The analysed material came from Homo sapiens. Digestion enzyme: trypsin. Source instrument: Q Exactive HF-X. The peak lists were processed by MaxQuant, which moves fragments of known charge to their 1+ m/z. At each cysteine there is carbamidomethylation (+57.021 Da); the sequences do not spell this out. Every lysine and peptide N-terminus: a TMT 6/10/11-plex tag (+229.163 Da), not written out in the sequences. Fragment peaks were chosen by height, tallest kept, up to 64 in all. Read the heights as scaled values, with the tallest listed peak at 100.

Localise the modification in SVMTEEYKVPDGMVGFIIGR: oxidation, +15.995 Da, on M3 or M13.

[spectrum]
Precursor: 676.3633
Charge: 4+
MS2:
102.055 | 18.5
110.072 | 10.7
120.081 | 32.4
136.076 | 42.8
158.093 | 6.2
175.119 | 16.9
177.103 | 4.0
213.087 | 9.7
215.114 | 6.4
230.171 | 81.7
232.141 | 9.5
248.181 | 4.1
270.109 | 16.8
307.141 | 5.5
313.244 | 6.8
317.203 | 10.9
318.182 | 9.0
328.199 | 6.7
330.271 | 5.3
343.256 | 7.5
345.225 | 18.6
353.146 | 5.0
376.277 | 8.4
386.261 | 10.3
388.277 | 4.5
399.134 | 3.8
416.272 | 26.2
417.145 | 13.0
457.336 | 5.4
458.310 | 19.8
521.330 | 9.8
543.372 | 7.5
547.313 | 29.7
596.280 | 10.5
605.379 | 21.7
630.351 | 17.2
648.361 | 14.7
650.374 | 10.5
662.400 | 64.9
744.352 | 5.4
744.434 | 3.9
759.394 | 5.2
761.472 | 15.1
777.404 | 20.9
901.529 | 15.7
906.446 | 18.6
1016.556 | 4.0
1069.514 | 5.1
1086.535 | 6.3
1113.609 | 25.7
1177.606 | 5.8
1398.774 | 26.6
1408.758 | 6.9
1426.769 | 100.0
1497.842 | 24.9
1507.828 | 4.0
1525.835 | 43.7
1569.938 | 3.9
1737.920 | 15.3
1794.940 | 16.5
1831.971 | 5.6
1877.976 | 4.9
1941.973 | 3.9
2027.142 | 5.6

The signal assigned to b3 at 547.313, b8 at 1426.769 and b9 at 1525.835 is compatible with M13 and not with M3. Modified at M13: SVMTEEYKVPDGM[Oxidation]VGFIIGR.

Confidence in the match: almost certain
Peaks accounted for: b8 (1426.769), tag ion (230.171), y6 (662.400), b9 (1525.835), Y immonium (136.076), F immonium (120.081), b3 (547.313), a8 (1398.774), b2 (416.272), y11-CH4SO (1113.609), a9 (1497.842), y5 (605.379), b5 (777.404), y4 (458.310), y3 (345.225), b6 (906.446), E immonium (102.055), b4-H2O (630.351), y1 (175.119), internal-PDG (270.109), b12 (1794.940), y9-CH4SO (901.529), b11 (1737.920), y7 (761.472), b4 (648.361), internal-PDGM[Oxidation] (417.145), b1 (317.203), internal-EYK (650.374), internal-YK (521.330), internal-PD (213.087), y2 (232.141), internal-GFI (318.182), b8-H2O (1408.758), y3-NH3 (328.199), y2-NH3 (215.114), y1-NH3 (158.093), y11 (1177.606), internal-KV (457.336), b5-H2O (759.394), b7 (1069.514), b13-CH4SO (1877.976), a2 (388.277), y10-CH4SO (1016.556), b9-H2O (1507.828), b13 (1941.973), y13-CH4SO (1569.938)